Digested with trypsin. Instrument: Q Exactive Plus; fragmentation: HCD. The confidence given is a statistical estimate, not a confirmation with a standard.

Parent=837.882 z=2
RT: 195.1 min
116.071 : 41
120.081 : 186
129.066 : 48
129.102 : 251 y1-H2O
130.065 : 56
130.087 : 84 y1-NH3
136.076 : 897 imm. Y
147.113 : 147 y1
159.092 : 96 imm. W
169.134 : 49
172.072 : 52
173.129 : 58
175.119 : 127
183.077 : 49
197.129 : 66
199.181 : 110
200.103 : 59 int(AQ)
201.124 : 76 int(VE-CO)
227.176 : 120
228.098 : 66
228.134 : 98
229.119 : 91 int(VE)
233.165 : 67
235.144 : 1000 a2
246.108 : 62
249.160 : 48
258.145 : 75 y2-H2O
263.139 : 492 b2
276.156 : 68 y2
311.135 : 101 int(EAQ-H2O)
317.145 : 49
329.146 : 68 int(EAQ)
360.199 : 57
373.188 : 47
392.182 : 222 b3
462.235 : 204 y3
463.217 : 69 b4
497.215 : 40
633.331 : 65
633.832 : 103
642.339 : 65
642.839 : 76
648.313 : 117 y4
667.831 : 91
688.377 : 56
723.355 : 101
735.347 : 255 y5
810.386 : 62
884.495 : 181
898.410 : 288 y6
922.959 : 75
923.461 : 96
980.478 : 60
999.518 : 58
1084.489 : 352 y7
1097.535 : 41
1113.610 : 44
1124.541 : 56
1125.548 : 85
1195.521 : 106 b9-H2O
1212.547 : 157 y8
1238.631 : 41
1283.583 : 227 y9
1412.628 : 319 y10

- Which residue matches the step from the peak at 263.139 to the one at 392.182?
  Observed 129.043, residue mass 129.043, matched to glutamate (E).

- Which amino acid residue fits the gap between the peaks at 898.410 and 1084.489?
  A gap of 186.079 fits tryptophan (W), residue mass 186.079.

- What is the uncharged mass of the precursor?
  With 1.00728 as the proton mass, (m/z − 1.00728) × 2 = 1673.749 Da.

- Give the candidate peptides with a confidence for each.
  YVEAQWYSWWEK, 99%

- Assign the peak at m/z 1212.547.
  What appears at m/z 1212.547 is y8, namely the last 8 residues (QWYSWWEK), charge 1+.

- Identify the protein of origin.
  Valine--tRNA ligase (ValRS, A0A0B4KF06), residues 98 to 109 (other genes whose proteins hold it: 1).

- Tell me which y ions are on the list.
  y1, y2, y3, y4, y5, y6, y7, y8, y9 and y10.